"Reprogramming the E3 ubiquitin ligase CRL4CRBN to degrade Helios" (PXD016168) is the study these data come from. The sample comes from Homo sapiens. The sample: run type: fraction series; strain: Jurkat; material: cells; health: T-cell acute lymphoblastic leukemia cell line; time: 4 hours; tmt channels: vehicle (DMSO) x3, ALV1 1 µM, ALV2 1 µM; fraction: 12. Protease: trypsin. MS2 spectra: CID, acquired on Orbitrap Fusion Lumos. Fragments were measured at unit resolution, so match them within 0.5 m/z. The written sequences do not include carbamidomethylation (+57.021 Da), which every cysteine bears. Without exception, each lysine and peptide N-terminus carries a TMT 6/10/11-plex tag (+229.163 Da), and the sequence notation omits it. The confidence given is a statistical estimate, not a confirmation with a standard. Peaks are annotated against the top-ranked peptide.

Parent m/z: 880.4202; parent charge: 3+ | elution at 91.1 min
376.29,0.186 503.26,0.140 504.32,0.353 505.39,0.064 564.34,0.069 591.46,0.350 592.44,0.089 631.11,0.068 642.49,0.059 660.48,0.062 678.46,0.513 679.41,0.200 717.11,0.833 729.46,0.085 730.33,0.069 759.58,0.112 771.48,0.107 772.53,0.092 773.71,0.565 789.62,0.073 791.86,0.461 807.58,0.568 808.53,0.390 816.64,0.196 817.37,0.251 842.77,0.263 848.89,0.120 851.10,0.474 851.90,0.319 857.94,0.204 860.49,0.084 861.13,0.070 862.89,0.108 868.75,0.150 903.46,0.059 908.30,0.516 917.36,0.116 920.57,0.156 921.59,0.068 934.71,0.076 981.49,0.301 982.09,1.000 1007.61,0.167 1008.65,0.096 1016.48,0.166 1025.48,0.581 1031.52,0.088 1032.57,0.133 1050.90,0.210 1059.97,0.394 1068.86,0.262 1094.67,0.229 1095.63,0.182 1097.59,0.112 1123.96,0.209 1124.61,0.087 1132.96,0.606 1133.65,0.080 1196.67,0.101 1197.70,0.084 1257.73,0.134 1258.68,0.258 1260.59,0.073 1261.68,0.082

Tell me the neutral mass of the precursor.
2638.239 Da, where the mass equals 3 times (m/z − 1.00728).

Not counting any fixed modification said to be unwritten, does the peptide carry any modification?
No modifications to list.

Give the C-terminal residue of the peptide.
Lysine (K).

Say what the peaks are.
717.11 → b10++
1132.96 → b18++
807.58 → y5
773.71 → b11++
678.46 → y4
504.32 → y2
591.46 → y3
981.49 → b15++
1068.86 → b17++
1094.67 → y8
679.41 → y4 M+1
376.29 → y1
1095.63 → y8 M+1
1007.61 → y7
920.57 → y6
1097.59 → b7
771.48 → b5
1008.65 → y7 M+1
592.44 → y3 M+1
860.49 → b13++
789.62 → y5-H2O
1260.59 → b8
631.11 → b8++
921.59 → y6 M+1
505.39 → y2 M+1
660.48 → y4-H2O

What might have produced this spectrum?
1. HSSDDYYYGDISSLESSQK - 0.99

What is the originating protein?
HMG domain-containing protein 4 (HMGXB4, Q9UGU5), residues 78 to 96.

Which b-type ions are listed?
b5, b7, b8, b10, b11, b13, b15, b17 and b18.

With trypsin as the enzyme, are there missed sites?
There are none.